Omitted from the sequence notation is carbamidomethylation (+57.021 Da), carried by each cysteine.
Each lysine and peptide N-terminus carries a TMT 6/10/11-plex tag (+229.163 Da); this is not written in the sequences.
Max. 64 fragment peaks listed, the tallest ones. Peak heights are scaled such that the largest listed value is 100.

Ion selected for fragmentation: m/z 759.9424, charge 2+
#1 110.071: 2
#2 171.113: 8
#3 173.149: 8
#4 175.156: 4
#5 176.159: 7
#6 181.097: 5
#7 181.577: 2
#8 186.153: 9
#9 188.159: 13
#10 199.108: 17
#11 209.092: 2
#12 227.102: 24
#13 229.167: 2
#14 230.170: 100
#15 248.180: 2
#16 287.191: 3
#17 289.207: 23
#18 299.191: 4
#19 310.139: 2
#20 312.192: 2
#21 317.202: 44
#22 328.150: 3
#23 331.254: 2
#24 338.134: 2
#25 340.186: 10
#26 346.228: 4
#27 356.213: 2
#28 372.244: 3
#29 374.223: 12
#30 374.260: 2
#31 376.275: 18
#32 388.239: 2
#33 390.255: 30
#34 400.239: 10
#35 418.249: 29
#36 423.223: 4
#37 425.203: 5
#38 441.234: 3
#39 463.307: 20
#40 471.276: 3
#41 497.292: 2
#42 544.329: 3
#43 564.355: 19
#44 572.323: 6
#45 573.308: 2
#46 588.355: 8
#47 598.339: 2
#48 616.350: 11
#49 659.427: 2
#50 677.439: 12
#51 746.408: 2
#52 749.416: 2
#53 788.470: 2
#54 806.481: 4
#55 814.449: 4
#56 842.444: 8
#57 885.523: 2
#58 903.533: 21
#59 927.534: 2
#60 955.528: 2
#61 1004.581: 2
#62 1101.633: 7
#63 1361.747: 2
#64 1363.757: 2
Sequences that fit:
- STPTPELTSK | 99%
PTMs: only the fixed ones | Monoisotopic mass: 1517.8707 Da | Precursor error: -0.3 ppm | Intensity explained: 81% | Cleavages seen: 9 of 9 | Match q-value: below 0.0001 | Protein match: SH3-containing GRB2-like protein 3-interacting protein 1 (Sgip1, Q8VD37) | Organism: Mus musculus | Observed mass: 1517.870 Da
Marked peaks:
376.275	y1 +K
463.307	y2 +S
564.355	y3 +T
677.439	y4 +L
806.481	y5 +E
903.533	y6 +P
1004.581	y7 +T
1101.633	y8 +P
317.202	b1 +S
418.249	b2 +T
616.350	b4 +PT
842.444	b6 +PE
955.528	b7 +L
659.427	y4-H2O
788.470	y5-H2O
885.523	y6-H2O
400.239	b2-H2O
497.292	b3-H2O
598.339	b4-H2O
289.207	a1
390.255	a2
588.355	a4
814.449	a6
927.534	a7
171.113	internal-TP-CO
181.097	internal-TP-H2O
199.108	internal-TP
209.092	internal-PE-H2O
227.102	internal-PE
310.139	internal-TPE-H2O
328.150	internal-TPE
340.186	internal-PEL
425.203	internal-PTPE
441.234	internal-TPEL
230.170	intact tag

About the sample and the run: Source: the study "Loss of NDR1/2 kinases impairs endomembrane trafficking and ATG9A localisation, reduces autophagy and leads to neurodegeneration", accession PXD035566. Source species: Mus musculus. Sample details: strain: C57BL/6J background; material: hippocampus; time: postnatal day 20; extract: total proteome (phospho-enrichment flow-through), high-pH reversed-phase fraction; tmt mix: 5 control and 5 Ndr1/2 double knockout hippocampi; fraction: high-pH fraction 4. Protease for the digest: trypsin. The mass spectrometer used was Orbitrap Eclipse, with HCD as the fragmentation method.